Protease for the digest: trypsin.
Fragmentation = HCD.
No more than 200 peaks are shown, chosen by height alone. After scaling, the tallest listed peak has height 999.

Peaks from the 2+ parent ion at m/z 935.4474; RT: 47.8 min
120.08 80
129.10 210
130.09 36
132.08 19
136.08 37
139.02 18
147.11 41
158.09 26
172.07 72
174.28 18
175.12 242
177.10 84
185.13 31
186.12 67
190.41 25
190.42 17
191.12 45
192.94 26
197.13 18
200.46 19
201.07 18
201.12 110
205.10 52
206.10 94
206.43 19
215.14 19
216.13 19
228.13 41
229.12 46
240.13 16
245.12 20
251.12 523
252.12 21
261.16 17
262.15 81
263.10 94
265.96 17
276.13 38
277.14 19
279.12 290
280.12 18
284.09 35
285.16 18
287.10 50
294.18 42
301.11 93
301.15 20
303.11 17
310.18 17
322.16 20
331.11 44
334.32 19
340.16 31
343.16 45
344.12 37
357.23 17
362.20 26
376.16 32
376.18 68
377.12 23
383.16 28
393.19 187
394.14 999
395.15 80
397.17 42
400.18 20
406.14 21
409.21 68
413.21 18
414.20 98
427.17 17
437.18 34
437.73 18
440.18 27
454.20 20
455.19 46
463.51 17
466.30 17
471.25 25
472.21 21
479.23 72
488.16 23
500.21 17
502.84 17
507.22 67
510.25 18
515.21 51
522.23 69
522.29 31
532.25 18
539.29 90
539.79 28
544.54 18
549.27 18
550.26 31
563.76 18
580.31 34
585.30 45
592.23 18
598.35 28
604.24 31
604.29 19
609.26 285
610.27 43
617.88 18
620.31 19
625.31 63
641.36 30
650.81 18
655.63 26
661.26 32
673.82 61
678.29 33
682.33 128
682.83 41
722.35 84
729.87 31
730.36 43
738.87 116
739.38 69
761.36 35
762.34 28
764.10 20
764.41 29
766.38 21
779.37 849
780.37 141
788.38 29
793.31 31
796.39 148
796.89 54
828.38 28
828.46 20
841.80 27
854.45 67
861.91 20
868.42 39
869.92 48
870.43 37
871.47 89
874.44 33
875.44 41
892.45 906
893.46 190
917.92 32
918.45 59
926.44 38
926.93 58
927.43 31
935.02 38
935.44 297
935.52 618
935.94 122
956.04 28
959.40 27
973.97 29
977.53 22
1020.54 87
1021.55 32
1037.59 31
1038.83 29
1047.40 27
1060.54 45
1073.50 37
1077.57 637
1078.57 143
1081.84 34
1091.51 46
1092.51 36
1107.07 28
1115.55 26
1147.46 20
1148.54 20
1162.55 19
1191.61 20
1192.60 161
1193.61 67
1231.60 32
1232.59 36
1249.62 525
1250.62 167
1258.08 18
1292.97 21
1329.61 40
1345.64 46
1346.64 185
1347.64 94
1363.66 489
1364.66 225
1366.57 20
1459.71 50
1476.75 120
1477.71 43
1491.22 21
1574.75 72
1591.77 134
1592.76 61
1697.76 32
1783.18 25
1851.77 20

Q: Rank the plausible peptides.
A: MFDLNGDGKLGLSEMSR [high, 99%]

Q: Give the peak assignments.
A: {"175.12": "y1", "262.15": "y2", "393.19": "y3", "522.23": "y4", "609.26": "y5", "722.35": "y6", "779.37": "y7", "892.45": "y8", "1020.54": "y9", "1077.57": "y10", "539.29": "y10++", "1192.60": "y11", "1249.62": "y12", "625.31": "y12++", "1363.66": "y13", "682.33": "y13++", "1476.75": "y14", "738.87": "y14++", "1591.77": "y15", "796.39": "y15++", "869.92": "y16++", "279.12": "b2", "394.14": "b3", "507.22": "b4", "678.29": "b6", "793.31": "b7", "1091.51": "b10", "1148.54": "b11", "158.09": "y1-NH3", "245.12": "y2-NH3", "376.16": "y3-NH3", "592.23": "y5-NH3", "761.36": "y7-H2O", "874.44": "y8-H2O", "437.73": "y8-H2O++", "1060.54": "y10-NH3", "1231.60": "y12-H2O", "1232.59": "y12-NH3", "1345.64": "y13-H2O", "1346.64": "y13-NH3", "673.82": "y13-NH3++", "729.87": "y14-H2O++", "730.36": "y14-NH3++", "1574.75": "y15-NH3", "604.24": "b5-NH3", "661.26": "b6-NH3", "1073.50": "b10-H2O", "251.12": "a2", "479.23": "a4", "926.44": "parent-H2O++", "926.93": "parent-NH3++", "935.44": "parent++", "172.07": "NG internal", "186.12": "GK internal", "201.12": "LS internal", "228.13": "LN internal", "229.12": "DL internal", "263.10": "FD internal", "285.16": "LNG internal", "287.10": "NGD internal", "301.15": "DGK internal", "343.16": "DLN internal", "344.12": "NGDG internal", "376.18": "FDL internal", "400.18": "DLNG internal", "120.08": "imm F", "252.12": "a2 iso1", "280.12": "b2 iso1", "395.15": "b3 iso1", "539.79": "y10++ iso1", "610.27": "y5 iso1", "682.83": "y13++ iso1", "739.38": "y14++ iso1", "780.37": "y7 iso1", "796.89": "y15++ iso1", "870.43": "y16++ iso1", "893.46": "y8 iso1", "927.43": "parent-NH3++ iso1", "935.94": "parent++ iso1", "1021.55": "y9 iso1", "1078.57": "y10 iso1", "1092.51": "b10 iso1", "1193.61": "y11 iso1", "1250.62": "y12 iso1", "1347.64": "y13-NH3 iso1", "1364.66": "y13 iso1"}